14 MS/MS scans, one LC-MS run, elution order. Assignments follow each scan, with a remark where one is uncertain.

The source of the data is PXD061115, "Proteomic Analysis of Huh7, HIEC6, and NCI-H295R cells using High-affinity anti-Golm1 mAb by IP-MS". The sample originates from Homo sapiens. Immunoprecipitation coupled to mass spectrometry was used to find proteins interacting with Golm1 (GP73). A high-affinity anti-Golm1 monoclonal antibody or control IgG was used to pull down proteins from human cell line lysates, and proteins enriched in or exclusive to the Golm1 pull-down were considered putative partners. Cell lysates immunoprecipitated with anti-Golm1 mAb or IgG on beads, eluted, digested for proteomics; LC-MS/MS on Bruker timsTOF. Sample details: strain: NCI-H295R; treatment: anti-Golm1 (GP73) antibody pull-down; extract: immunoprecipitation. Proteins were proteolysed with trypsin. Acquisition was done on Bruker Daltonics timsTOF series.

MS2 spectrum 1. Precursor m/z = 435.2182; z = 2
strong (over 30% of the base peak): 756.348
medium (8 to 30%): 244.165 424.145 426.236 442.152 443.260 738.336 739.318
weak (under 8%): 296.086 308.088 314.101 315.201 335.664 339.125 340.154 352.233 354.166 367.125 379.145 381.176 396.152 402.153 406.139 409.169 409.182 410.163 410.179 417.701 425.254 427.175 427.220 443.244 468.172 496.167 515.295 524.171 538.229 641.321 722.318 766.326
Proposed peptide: LN(-nh3)ESQAPK
Estimated probability: 70%
Observed mass: 868.422 Da
Assignments: 244.165 = y2+ | 315.201 = y3+ | 443.260 = y4+ | 756.348 = y7+ | 340.154 = b3+ | 427.175 = b4+ | 426.236 = y4-NH3+ | 641.321 = y6-H2O+ | 738.336 = y7-H2O+ | 739.318 = y7-NH3+ | 409.169 = b4-H2O+ | 442.152 = int(N(-nh3)ESQ)

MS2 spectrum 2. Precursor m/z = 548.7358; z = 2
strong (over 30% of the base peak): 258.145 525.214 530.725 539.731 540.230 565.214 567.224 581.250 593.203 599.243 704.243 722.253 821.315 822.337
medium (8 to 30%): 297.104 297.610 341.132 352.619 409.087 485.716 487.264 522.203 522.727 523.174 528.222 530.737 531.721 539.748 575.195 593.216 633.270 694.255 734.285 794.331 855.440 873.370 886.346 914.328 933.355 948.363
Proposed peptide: none found
Observed mass: 1095.457 Da

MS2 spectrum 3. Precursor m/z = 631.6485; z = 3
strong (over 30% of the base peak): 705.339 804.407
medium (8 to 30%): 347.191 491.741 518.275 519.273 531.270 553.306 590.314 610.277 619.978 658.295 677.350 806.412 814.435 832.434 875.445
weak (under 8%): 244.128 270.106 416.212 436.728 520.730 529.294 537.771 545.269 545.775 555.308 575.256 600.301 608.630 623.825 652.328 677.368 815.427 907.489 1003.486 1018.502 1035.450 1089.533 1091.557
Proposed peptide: TLKGETTTE(cam)AVDAATAEK
Estimated probability: 40%
Observed mass: 1891.924 Da
Assignments: 347.191 = y3+ | 519.273 = y5+ | 590.314 = y6+ | 705.339 = y7+ | 804.407 = y8+ | 875.445 = y9+ | 529.294 = b5+ | 832.434 = b8+ | 1018.502 = b9+ | 1089.533 = b10+ | 545.269 = b10++ | 652.328 = b12++ | 814.435 = b8-H2O+ | 244.128 = int(AAT) | 416.212 = int(KGET) | 545.775 = b10++ iso1

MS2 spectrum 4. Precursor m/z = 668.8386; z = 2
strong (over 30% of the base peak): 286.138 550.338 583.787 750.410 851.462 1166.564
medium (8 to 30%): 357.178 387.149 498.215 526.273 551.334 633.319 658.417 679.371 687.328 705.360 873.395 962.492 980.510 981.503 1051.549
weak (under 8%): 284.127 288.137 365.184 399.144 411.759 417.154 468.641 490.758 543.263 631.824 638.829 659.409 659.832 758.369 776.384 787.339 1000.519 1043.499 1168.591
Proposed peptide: AVDAETAEK(cam)AFK
Estimated probability: 70%
Observed mass: 1335.663 Da
Assignments: 550.338 = y4+ | 679.371 = y5+ | 750.410 = y6+ | 851.462 = y7+ | 980.510 = y8+ | 490.758 = y8++ | 1051.549 = y9+ | 526.273 = y9++ | 1166.564 = y10+ | 583.787 = y10++ | 633.319 = y11++ | 286.138 = b3+ | 357.178 = b4+ | 787.339 = b8+ | 1043.499 = b10+ | 962.492 = y8-H2O+ | 659.832 = parent-H2O++

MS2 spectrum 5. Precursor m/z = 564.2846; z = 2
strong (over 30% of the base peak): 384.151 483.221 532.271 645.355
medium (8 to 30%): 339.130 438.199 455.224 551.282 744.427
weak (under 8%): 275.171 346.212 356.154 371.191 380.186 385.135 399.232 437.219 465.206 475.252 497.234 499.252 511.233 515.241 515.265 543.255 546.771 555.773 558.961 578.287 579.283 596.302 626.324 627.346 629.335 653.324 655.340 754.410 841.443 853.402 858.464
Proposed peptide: AAFTGTTEAQK picked at isotope +3
Estimated probability: 55%
Observed mass: 1126.555 Da (M+3 peak)
Assignments: 275.171 = y2+ | 346.212 = y3+ | 475.252 = y4+

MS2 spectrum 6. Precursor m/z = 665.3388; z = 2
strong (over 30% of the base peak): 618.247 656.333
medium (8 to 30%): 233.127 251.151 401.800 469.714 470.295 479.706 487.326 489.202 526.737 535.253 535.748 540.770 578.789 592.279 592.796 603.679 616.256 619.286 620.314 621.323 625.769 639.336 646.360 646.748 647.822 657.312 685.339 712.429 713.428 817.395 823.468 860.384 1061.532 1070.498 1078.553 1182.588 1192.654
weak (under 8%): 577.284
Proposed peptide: HLVDEPQNLIK with an aluminium ion in place of three protons (+23.958 Da) (unlocalised)
Estimated probability: 90%
Species: Bos taurus | Observed mass: 1328.663 Da
Assignments: 487.326 = y4+ | 712.429 = y6+ | 251.151 = b2+ | 489.202 = b4+ | 618.247 = b5+ | 1070.498 = b9+ | 535.748 = b9++ | 592.279 = b10++ | 470.295 = y4-NH3+ | 823.468 = y7-H2O+ | 1061.532 = y9-H2O+ | 526.737 = b9-H2O++ | 656.333 = parent-H2O++

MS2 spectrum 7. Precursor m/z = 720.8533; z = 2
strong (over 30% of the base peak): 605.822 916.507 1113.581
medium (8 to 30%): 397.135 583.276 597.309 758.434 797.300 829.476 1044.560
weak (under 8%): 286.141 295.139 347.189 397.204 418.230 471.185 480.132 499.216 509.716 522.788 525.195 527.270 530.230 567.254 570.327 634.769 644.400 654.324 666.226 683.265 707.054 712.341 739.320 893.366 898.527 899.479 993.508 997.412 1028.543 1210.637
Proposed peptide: DDPS(-h2o)QSANLLAEAK
Estimated probability: 90%
Bond coverage: 9 of 13 | Species: Staphylococcus aureus | Observed mass: 1439.692 Da
Assignments: 347.189 = y3+ | 418.230 = y4+ | 644.400 = y6+ | 758.434 = y7+ | 829.476 = y8+ | 916.507 = y9+ | 1044.560 = y10+ | 522.788 = y10++ | 1113.581 = y11+ | 1210.637 = y12+ | 605.822 = y12++ | 397.135 = b4+ | 525.195 = b5+ | 683.265 = b7+ | 797.300 = b8+ | 899.479 = y9-NH3+ | 597.309 = y12-NH3++ | 654.324 = y13-H2O++ | 666.226 = b7-NH3+ | 893.366 = b9-NH3+ | 712.341 = parent-NH3++ | 295.139 = int(PS(-h2o)Q) | 567.254 = int(PS(-h2o)QSAN)

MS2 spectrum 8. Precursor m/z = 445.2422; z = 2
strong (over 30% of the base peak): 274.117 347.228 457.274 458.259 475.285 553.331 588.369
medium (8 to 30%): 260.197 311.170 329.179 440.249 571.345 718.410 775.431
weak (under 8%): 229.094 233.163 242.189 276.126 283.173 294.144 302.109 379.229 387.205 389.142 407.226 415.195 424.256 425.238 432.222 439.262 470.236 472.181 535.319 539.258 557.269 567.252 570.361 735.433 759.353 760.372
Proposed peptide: N(-nh3)GFIQSLK
Estimated probability: 30%
Observed mass: 888.470 Da
Assignments: 260.197 = y2+ | 347.228 = y3+ | 475.285 = y4+ | 588.369 = y5+ | 735.433 = y6+ | 302.109 = b3+ | 415.195 = b4+ | 457.274 = y4-H2O+ | 458.259 = y4-NH3+ | 570.361 = y5-H2O+ | 571.345 = y5-NH3+ | 718.410 = y6-NH3+ | 775.431 = y7-NH3+ | 274.117 = a3+ | 311.170 = int(IQS-H2O) | 329.179 = int(IQS)

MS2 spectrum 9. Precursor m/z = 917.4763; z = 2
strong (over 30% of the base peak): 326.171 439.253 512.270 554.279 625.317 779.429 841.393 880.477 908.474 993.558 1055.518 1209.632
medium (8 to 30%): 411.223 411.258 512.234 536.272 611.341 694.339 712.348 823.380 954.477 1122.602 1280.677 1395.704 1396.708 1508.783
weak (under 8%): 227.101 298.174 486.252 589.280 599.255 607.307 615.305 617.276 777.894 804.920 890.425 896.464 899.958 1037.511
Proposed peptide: PEVIDASELTPAVTTYK
Estimated probability: 99%
Bond coverage: 12 of 16 | Species: Streptococcus sp. | Observed mass: 1832.938 Da
Assignments: 411.223 = y3+ | 512.270 = y4+ | 611.341 = y5+ | 779.429 = y7+ | 880.477 = y8+ | 993.558 = y9+ | 1122.602 = y10+ | 1209.632 = y11+ | 1280.677 = y12+ | 1395.704 = y13+ | 1508.783 = y14+ | 227.101 = b2+ | 326.171 = b3+ | 439.253 = b4+ | 554.279 = b5+ | 625.317 = b6+ | 712.348 = b7+ | 841.393 = b8+ | 954.477 = b9+ | 1055.518 = b10+ | 536.272 = b5-H2O+ | 607.307 = b6-H2O+ | 694.339 = b7-H2O+ | 823.380 = b8-H2O+ | 1037.511 = b10-H2O+ | 298.174 = a3+ | 411.258 = a4+ | 908.474 = parent-H2O++ | 1396.708 = y13+ iso1

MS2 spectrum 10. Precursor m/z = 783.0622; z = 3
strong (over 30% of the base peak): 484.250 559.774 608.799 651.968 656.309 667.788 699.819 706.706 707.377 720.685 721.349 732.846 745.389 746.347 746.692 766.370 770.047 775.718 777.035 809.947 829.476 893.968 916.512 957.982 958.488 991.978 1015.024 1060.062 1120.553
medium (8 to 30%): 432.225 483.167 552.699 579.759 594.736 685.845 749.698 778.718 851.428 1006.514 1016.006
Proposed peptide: NGFIQ(deam)SLKDDPSQSANLLAEAK
Estimated probability: 80%
Other candidates: NGFIQSLKDDPSQ(deam)SANLLAEAK 5%
Positional isomers that this scan does not fully resolve.
Species: Staphylococcus aureus | Observed mass: 2346.165 Da
Assignments for the leading candidate: 829.476 = y8+ | 916.512 = y9+ | 893.968 = y17++ | 958.488 = y18++ | 1015.024 = y19++ | 432.225 = b4+ | 608.799 = b11++ | 721.349 = y14-NH3++ | 1006.514 = y19-NH3++ | 991.978 = b19-H2O++

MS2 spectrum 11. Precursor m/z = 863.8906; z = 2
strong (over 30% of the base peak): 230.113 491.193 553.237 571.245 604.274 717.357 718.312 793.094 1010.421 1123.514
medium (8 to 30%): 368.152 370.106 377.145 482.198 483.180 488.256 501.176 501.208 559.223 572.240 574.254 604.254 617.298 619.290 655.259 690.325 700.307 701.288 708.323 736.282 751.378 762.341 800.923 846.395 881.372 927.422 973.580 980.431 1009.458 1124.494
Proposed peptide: EQQNAFYEILNM(ox)PN
Estimated probability: 99%
Bond coverage: 8 of 13 | Species: Staphylococcus aureus | Observed mass: 1725.767 Da
Assignments: 230.113 = y2+ | 377.145 = y3+ | 491.193 = y4+ | 604.274 = y5+ | 717.357 = y6+ | 846.395 = y7+ | 1009.458 = y8+ | 571.245 = b5+ | 718.312 = b6+ | 881.372 = b7+ | 1010.421 = b8+ | 1123.514 = b9+ | 368.152 = b3-H2O+ | 482.198 = b4-H2O+ | 483.180 = b4-NH3+ | 553.237 = b5-H2O+ | 700.307 = b6-H2O+ | 701.288 = b6-NH3+

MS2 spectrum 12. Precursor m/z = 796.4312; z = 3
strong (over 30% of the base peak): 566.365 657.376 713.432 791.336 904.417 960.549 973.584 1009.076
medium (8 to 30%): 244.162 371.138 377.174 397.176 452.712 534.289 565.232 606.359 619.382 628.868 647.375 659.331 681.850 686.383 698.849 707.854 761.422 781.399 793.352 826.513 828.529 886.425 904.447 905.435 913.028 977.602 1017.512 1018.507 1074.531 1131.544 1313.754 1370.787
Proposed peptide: unknown
Observed mass: 2386.272 Da

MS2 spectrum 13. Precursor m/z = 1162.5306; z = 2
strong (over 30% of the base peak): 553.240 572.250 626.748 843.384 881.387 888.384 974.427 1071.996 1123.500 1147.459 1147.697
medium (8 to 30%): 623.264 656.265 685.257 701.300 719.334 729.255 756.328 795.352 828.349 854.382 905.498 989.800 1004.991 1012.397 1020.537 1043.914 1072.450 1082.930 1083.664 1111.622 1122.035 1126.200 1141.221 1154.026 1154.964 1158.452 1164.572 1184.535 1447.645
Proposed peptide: EQQNAFYEILNMPNLNEEQ
Estimated probability: 60%
Observed mass: 2323.047 Da
Assignments: 843.384 = y7+ | 974.427 = y8+ | 881.387 = b7+ | 1123.500 = b9+ | 1184.535 = y10-NH3+ | 553.240 = b5-H2O+ | 701.300 = b6-NH3+ | 1154.026 = parent-NH3++

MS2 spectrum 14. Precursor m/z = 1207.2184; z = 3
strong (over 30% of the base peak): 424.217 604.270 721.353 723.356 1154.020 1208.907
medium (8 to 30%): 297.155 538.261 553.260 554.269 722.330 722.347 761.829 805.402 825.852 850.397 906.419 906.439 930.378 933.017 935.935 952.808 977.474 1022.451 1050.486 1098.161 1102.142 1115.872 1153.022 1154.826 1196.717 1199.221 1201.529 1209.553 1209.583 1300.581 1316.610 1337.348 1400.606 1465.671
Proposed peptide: VSLTC(cam)MITDFFPEDITVEWQWN(deam)GQPAENYK
Estimated probability: 60%
Other candidates: VSLTC(cam)MITDFFPEDITVEWQ(deam)WNGQPAENYK 5%
Positional isomers that this scan does not fully resolve.
Observed mass: 3618.633 Da
Assignments for the leading candidate: 424.217 = y3+ | 553.260 = y4+ | 721.353 = y6+ | 604.270 = y10++ | 825.852 = y13++ | 1153.022 = y19++ | 906.439 = b8+ | 1201.529 = parent-NH3+++ | 297.155 = int(QPA)